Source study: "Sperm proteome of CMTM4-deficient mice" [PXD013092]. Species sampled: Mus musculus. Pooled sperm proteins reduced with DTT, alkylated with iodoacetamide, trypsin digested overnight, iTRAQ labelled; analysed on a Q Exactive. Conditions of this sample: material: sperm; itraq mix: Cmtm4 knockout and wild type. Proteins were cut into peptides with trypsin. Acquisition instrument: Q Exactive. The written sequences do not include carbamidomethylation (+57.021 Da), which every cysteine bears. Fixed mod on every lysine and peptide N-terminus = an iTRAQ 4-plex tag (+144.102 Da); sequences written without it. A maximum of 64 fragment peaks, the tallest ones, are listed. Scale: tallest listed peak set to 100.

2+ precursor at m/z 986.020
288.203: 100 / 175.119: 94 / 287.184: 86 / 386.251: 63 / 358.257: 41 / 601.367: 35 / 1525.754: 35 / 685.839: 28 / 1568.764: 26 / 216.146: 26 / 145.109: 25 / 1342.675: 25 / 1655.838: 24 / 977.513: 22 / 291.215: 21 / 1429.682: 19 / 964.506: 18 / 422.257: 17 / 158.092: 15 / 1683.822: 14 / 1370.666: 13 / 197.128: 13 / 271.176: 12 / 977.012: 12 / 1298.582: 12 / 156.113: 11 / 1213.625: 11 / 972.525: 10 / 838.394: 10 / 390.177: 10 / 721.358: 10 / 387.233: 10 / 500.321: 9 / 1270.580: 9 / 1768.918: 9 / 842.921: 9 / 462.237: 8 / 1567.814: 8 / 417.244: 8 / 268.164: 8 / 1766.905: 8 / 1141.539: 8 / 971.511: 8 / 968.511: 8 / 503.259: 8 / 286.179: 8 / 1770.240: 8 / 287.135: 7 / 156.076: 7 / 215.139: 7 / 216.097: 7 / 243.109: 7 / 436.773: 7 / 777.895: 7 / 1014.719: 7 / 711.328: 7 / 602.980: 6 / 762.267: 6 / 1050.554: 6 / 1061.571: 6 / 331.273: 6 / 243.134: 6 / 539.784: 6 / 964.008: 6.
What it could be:
  AAVPSGASTGIYEALELR with a sodium ion in place of a proton (+21.982 Da); the site is not settled (prob. 0.40)
  none of these (prob. 0.60)
Neutral mass: 1970.025 Da
Fragment annotation:
145.11 → cleaved tag
158.09 → y1-17
175.12 → y1
197.13 → internal-VP
215.14 → internal-LE-28
216.10 → internal-SGA
216.15 → b1
243.13 → internal-LE
268.16 → internal-AVP
271.18 → y2-17
287.18 → b2
288.20 → y2
358.26 → a3
386.25 → b3
417.24 → y3
601.37 → y5
842.92 → y16^2+
977.01 → parent-18^2+
977.51 → parent-17^2+
1342.68 → a13
1370.67 → b13
1568.76 → y15-17
1655.84 → a16
1683.82 → b16